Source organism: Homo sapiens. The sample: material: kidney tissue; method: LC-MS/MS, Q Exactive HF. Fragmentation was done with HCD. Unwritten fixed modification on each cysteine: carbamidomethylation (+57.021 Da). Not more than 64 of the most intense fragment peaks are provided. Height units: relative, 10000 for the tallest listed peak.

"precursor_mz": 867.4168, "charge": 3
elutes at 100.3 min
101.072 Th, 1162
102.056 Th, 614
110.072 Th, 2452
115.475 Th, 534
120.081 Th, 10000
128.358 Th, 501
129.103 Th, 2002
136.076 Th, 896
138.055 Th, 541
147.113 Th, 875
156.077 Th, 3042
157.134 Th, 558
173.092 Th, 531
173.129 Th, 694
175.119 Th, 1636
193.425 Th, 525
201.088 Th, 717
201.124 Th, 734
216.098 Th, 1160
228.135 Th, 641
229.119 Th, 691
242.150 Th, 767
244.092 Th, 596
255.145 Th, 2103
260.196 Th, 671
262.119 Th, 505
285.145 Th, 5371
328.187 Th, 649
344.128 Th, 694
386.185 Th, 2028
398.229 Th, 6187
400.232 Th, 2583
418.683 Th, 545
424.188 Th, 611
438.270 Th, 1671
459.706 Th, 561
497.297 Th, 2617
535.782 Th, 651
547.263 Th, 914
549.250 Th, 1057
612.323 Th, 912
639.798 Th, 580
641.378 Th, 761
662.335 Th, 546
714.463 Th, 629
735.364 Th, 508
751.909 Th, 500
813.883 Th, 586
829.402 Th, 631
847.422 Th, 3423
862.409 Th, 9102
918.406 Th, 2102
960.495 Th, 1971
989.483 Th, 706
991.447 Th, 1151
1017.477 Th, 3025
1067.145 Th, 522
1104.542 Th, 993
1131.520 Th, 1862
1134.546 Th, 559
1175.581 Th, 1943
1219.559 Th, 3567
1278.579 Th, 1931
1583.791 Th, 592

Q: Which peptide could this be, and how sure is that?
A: FRQDGNEAVGGFFSQIGQLYMVH
Confidence in the match: confident, 99%

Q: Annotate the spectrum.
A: 156.077 is y1+ | 255.145 is y2+ | 386.185 is y3+ | 549.250 is y4+ | 662.335 is y5+ | 847.422 is y7+ | 960.495 is y8+ | 1175.581 is y10+ | 735.364 is y12++ | 547.263 is b4+ | 424.188 is b7++ | 918.406 is b8+ | 459.706 is b8++ | 1017.477 is b9+ | 1131.520 is b11+ | 1278.579 is b12+ | 639.798 is b12++ | 989.483 is a9+ | 173.092 is internal EA-CO | 201.088 is internal EA | 216.098 is internal SQ | 228.135 is internal AVG | 242.150 is internal QI | 244.092 is internal QD | 262.119 is internal GGF | 101.072 is immonium Q | 102.056 is immonium E | 110.072 is immonium H | 120.081 is immonium F | 136.076 is immonium Y

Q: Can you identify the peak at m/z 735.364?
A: m/z 735.364 is identified as y12++, representing the last 12 residues (FFSQIGQLYMVH), charge 2+.

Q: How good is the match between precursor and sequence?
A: Against the calculated m/z of 867.4165, the error is +0.3 ppm.